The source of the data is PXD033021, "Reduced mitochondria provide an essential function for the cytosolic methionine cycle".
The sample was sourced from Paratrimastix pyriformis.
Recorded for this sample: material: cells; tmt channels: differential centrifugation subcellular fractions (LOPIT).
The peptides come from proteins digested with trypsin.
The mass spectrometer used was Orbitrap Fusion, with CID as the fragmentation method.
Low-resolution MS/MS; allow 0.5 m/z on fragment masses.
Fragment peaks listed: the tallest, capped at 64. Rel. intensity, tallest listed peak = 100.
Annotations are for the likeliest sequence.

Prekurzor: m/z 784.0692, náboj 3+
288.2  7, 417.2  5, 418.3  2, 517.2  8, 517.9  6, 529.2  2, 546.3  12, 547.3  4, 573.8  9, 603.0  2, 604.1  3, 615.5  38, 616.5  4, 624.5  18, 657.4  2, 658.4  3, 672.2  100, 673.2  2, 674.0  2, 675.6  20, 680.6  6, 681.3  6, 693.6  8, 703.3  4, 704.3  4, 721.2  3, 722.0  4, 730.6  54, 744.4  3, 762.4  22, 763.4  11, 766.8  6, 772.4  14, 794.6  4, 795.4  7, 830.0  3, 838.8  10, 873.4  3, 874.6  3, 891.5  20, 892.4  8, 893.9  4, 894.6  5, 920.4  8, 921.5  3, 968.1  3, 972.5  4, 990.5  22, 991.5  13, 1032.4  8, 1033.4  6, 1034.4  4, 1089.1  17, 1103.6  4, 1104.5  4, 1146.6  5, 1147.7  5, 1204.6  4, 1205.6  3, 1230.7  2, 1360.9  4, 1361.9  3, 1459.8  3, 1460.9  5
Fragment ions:
288.2  y2+ +LR
417.2  y3+ +E
546.3  y4+ +E
762.4  y6+ +SE
891.5  y7+ +E
990.5  y8+ +V
1103.6  y9+ +L
1204.6  y10+ +T
603.0  y10++
704.3  b4+
920.4  b6+ +SE
1146.6  b8+ +LL
573.8  b8++
624.5  b9++ +T
1459.8  b11+ +LV
730.6  b11++
838.8  b13++ +ES
657.4  y5-H2O+
744.4  y6-H2O+
972.5  y8-H2O+
615.5  b9-H2O++
672.2  b10-H2O++
547.3  y4+ isotope
763.4  y6+ isotope
921.5  b6+ isotope
991.5  y8+ isotope
1205.6  y10+ isotope
What it could be:
1. (tmt)-EMDVSELLTLVESEEELR (confidence 99%)
Chemical formula: C97[13C]4H169N22[15N]O38S; Precursor error: +1.4 ppm; Matched intensity: 66%; Cleavages seen: 11 of 17; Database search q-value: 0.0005; Protein match: Polyadenylate-binding protein (PAPYR_3454, A0ABQ8UML7); Residues: 1067-1084; Species: Paratrimastix pyriformis; Order not shown by the fragments: E1-V4, S5-E6, L17-R18